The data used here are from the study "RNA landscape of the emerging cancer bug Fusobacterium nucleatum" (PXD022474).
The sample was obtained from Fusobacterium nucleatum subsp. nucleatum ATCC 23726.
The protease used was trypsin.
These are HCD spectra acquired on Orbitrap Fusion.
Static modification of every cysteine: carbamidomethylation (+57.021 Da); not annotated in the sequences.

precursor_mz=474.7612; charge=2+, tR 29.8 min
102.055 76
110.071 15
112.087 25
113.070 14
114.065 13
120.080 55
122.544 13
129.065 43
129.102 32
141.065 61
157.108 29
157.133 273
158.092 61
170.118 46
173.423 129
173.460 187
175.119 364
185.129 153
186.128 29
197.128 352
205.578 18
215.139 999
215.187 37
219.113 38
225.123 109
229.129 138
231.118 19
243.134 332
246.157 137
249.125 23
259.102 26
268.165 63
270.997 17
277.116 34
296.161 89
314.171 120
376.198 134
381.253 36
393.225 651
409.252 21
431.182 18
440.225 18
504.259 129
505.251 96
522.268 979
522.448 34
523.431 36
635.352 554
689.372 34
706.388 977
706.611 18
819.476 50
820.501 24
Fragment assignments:
175.119: y1 +R
246.157: y2 +A
393.225: y3 +F
522.268: y4 +E
635.352: y5 +L
706.388: y6 +A
819.476: y7 +L
243.134: b2 +EL
314.171: b3 +A
157.108: y1-18
158.092: y1-17
229.129: y2-17
376.198: y3-17
504.259: y4-18
225.123: b2-18
296.161: b3-18
102.055: a1
215.139: a2
157.133: LA-28 internal
185.129: LA internal
219.113: FA internal
249.125: EF-28 internal
277.116: EF internal
112.087: R-17 immonium
120.080: F immonium
Top candidate: ELALEFAR
Confidence in the match: almost certain, 99%
Modifications: none
Formula: C43H69N11O13
Calculated mass: 947.5076 Da
Backbone bonds with an ion: 7 of 7
Species: Fusobacterium nucleatum
Residues the ladder does not order: none